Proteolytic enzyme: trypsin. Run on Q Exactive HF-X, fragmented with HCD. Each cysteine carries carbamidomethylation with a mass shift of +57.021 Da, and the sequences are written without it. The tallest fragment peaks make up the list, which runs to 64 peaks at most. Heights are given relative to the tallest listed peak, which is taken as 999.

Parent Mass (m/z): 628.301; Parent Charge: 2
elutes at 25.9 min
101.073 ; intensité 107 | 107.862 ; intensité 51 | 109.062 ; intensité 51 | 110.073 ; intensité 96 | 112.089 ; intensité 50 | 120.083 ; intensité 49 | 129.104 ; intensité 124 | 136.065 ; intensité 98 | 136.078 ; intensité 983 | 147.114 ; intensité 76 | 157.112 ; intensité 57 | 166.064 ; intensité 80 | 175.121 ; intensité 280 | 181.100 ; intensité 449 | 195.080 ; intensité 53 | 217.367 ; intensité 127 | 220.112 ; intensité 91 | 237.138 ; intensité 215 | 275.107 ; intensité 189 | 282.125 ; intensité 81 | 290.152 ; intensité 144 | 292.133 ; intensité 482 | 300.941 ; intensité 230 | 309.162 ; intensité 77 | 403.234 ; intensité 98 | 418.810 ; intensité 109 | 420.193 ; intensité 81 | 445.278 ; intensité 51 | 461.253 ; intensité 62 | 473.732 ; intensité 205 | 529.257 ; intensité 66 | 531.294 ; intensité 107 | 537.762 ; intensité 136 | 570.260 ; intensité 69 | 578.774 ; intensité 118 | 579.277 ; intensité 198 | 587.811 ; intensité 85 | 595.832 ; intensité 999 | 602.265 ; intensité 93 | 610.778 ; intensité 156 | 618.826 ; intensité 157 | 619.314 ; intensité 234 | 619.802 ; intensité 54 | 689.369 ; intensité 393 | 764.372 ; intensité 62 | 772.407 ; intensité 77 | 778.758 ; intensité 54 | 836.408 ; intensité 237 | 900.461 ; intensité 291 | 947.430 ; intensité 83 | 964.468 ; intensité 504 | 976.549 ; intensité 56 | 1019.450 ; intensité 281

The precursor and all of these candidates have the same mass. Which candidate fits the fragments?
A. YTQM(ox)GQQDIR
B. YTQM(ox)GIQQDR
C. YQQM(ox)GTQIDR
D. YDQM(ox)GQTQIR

Answer C: YQQM(ox)GTQIDR. For the b and y ions, the match counts are 3 for A, 2 for B, 9 for C and 1 for D.

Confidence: high, 99%
Fragment annotation: immonium Q = 101.07, immonium R-NH3 = 112.09, immonium Y = 136.08, y1-H2O = 157.11, y1 = 175.12, b2-NH3 = 275.11, y2 = 290.15, b2 = 292.13, y3 = 403.23, b3 = 420.19, y8-H2O^2 = 473.73, y4 = 531.29, y9-H2O^2 = 537.76, y6 = 689.37, y7-CH4SO = 772.41, y7 = 836.41, y8-CH4SO = 900.46, y8-NH3 = 947.43, y8 = 964.47